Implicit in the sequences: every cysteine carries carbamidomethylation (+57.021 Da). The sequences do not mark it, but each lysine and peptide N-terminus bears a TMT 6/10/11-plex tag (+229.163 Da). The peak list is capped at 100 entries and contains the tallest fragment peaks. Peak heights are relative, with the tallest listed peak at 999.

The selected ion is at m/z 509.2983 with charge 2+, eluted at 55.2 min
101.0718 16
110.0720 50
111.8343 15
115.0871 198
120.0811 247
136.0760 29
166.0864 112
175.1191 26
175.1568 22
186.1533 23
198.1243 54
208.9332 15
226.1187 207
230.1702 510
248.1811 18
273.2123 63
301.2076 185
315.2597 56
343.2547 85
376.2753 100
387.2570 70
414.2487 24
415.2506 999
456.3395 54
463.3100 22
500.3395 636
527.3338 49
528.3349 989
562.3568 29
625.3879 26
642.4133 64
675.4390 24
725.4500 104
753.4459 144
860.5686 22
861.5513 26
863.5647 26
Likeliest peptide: ANIPQVF
Probability correct: 0.98
PTMs: only the fixed ones | Chemical formula: C45[13C]4H77N10[15N]O12 | Calculated mass: 1016.5858 Da | Explained intensity: 82% | Backbone bonds with an ion: 6 of 6 | Protein: Filamin-A isoform X1 (flna, A0A8M3AYA1) | Precursor neutral mass: 1016.582 Da | Peptide ends: one end was not made by the enzyme | Residues the ladder does not order: none
Peak annotations: [(415.2506, "b2"), (528.3349, "b3"), (500.3395, "a3"), (230.1702, "whole tag"), (120.0811, "immonium F"), (226.1187, "int. PQ"), (301.2076, "b1"), (753.4459, "b5"), (166.0864, "y1"), (725.4500, "a5"), (387.2570, "a2"), (273.2123, "a1"), (198.1243, "int. PQ-CO"), (625.3879, "b4"), (101.0718, "immonium Q")]

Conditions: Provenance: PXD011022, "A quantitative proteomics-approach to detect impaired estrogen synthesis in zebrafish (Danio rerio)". The sample derives from Danio rerio. Protein cleavage by trypsin. Data were collected on Q Exactive.